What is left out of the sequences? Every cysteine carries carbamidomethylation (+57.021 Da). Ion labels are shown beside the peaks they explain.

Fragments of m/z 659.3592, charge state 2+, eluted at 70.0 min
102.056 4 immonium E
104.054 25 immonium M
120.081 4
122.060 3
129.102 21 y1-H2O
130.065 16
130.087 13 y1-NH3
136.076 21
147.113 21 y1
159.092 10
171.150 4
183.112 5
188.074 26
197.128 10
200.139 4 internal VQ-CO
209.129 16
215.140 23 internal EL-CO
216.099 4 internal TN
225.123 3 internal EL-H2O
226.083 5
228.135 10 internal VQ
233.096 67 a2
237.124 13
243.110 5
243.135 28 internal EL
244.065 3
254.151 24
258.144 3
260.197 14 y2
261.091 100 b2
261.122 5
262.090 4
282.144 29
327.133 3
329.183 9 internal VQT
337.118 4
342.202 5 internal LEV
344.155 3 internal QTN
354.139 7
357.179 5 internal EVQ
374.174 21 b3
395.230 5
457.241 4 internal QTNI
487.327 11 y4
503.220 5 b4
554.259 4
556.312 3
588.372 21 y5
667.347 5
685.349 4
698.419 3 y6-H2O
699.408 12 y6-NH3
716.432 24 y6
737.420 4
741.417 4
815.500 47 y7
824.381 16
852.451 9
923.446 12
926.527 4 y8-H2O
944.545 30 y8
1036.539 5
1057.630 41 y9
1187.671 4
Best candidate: MELEVQTNILK (0.99)
Chemical formula: C57H100N14O19S | Mass error: +2.2 ppm | Share of listed intensity explained: 66% | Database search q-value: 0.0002 | Protein's organism: Clostridioides difficile | Measured neutral mass: 1316.704 Da | Order not shown by the fragments: M1-E2, N8-I9

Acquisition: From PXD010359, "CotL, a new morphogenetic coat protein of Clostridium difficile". The sample material stems from Clostridioides difficile 630. Conditions of this sample: strain: 630; material: spores; extract: total spore proteins, urea 8 M. The protease used was trypsin. Instrument and fragmentation method: Q Exactive HF, HCD.